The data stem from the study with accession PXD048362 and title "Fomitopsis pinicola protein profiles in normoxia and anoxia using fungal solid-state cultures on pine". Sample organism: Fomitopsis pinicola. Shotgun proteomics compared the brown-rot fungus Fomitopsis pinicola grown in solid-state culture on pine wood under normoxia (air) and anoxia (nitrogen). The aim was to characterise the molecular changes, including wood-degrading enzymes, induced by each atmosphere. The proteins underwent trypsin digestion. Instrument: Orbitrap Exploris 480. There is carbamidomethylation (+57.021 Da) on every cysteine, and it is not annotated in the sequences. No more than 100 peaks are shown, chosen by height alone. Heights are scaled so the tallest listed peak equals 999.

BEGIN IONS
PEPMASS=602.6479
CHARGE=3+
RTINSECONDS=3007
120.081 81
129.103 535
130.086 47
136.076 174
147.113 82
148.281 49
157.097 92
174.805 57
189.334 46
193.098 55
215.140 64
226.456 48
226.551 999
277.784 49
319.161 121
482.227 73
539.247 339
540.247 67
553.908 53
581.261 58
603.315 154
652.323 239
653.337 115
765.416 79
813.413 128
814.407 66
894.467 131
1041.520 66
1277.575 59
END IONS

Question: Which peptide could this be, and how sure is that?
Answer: GVINKGDEVEIIGYGDK
Estimated confidence: 0.99

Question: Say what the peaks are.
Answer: y1 at 147.11, y3 at 319.16, y4 at 482.23, y5 at 539.25, y6 at 652.32, y7 at 765.42, y8 at 894.47, b2 at 157.10, b8 at 813.41, b10 at 1041.52, y1-NH3 at 130.09, y12-NH3 at 1277.58, a2 at 129.10, Y immonium at 136.08, y5 M+1 at 540.25

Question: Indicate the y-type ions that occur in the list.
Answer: y1, y3, y4, y5, y6, y7 and y8.

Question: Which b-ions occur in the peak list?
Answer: b2, b8 and b10.

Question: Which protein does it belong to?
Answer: Elongation factor Tu (FOMPIDRAFT_1022100, S8G0Q5, Fomitopsis schrenkii), residues 298 to 314.